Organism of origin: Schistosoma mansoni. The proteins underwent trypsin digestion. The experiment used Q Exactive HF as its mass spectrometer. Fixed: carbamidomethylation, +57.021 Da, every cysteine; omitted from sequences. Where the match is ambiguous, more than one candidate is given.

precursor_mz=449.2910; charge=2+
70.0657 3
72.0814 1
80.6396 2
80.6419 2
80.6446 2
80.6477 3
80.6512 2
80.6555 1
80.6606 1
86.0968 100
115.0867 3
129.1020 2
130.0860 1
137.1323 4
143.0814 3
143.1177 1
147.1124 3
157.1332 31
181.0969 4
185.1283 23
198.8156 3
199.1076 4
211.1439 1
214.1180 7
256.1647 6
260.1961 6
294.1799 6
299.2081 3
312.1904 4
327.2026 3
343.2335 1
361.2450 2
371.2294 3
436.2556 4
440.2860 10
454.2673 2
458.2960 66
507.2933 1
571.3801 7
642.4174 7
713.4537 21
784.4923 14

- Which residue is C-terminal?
  Residue: lysine (K).

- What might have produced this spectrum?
  IAAAIPTIK
Conf.: very high, 99%

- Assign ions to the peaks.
  70.0657	immonium P
86.0968	immonium L/I
115.0867	int AA-CO
129.1020	y1-H2O
130.0860	y1-NH3
143.0814	int AA
147.1124	y1
157.1332	a2
181.0969	int PT-H2O
185.1283	b2
199.1076	int PT
211.1439	int IP
214.1180	int AAA
256.1647	b3
260.1961	y2
294.1799	int IPT-H2O
299.2081	a4
312.1904	int IPT
327.2026	b4
343.2335	y3-H2O
361.2450	y3
440.2860	b5
458.2960	y4
571.3801	y5
642.4174	y6
713.4537	y7
784.4923	y8

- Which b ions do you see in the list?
  b2, b3, b4 and b5.